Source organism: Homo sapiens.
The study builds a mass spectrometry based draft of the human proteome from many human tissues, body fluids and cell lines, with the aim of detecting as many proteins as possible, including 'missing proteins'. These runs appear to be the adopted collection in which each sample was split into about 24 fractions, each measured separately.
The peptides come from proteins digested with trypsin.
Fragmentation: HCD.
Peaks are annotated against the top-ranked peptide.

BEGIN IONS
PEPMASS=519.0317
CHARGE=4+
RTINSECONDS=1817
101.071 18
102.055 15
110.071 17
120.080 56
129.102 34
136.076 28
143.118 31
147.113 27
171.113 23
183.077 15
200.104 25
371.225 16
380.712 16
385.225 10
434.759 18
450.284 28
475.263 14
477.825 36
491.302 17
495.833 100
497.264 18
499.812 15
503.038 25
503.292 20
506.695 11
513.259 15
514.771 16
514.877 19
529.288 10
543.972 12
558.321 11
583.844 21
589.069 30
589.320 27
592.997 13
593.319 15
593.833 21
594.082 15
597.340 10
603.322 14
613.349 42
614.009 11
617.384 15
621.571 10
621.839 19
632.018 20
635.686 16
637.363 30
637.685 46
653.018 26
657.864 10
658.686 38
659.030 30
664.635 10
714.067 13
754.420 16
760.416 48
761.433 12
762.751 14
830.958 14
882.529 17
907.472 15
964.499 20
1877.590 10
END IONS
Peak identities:
| m/z | ion |
|---|---|
| 147.113 | y1 |
| 450.284 | y3 |
| 613.349 | y4 |
| 760.416 | y5 |
| 380.712 | y5++ |
| 603.322 | y9++ |
| 658.686 | y16+++ |
| 171.113 | b2 |
| 385.225 | b7++ |
| 434.759 | b8++ |
| 491.302 | b9++ |
| 583.844 | b11++ |
| 129.102 | y1-H2O |
| 143.118 | a2 |
| 503.038 | precursor-CH4SO++++ |
| 514.771 | precursor-NH3++++ |
| 101.071 | imm Q |
| 120.080 | imm F |
| 136.076 | imm Y |
| 503.292 | precursor-CH4SO++++ iso1 |
Best match: VAQKRDAVLQGM(ox)FYFRK - confident, 99%
Mods: oxidation on M12
Molecular formula: C94H149N27O24S
Mass error: -0.6 ppm
Source protein: Glutamate--cysteine ligase catalytic subunit (GCLC, P48506)
Location: 472-488
Species: Homo sapiens
Precursor neutral mass: 2072.098 Da